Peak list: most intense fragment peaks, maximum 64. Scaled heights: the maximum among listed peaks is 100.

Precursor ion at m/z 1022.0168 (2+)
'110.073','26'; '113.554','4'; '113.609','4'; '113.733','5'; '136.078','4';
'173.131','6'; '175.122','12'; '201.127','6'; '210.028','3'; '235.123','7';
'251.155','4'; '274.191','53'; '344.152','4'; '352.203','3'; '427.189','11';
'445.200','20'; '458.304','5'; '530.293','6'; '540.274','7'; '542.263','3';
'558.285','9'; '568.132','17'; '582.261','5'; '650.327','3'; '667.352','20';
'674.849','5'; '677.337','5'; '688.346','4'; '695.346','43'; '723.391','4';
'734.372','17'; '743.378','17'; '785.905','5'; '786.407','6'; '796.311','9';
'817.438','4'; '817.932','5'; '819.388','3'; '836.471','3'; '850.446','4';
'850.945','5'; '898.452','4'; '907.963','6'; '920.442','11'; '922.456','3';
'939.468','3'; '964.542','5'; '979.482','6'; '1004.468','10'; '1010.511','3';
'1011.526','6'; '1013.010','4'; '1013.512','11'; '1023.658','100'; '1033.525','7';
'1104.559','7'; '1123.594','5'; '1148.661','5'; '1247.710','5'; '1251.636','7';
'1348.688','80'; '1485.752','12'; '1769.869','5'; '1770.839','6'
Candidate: IDDTIHPFAITMNQGDVR (prob. 0.99)
PTMs: none | Elemental formula: C88H139N25O29S | Calculated monoisotopic mass: 2041.9891 Da | Order taken from the database: I1-D2, N13-D16
Fragment assignments:
110.073 → Imm-H
175.122 → y1
201.127 → a2
235.123 → int(HP)
251.155 → int(IH)
274.191 → y2
344.152 → b3
352.203 → int(TIH)
427.189 → b4-H2O
445.200 → b4
530.293 → a5
540.274 → b5-H2O
558.285 → b5
667.352 → a6
674.849 → y12++
677.337 → b6-H2O
688.346 → y6
695.346 → b6
734.372 → y13-H2O++
743.378 → y13++
819.388 → y7
850.446 → y15++
850.945 → y15++ iso1
907.963 → y16++
920.442 → y8
939.468 → b8
1010.511 → b9
1013.010 → parent-H2O++
1013.512 → parent-NH3++
1033.525 → y9
1104.559 → y10
1123.594 → b10
1251.636 → y11
1348.688 → y12
1485.752 → y13

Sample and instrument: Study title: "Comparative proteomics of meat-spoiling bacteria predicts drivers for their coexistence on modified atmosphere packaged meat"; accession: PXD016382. Sample details: material: bacterial cells; medium: meat simulation medium; time: exponential growth phase. Proteolysis: trypsin. These are HCD spectra acquired on Q Exactive HF-X.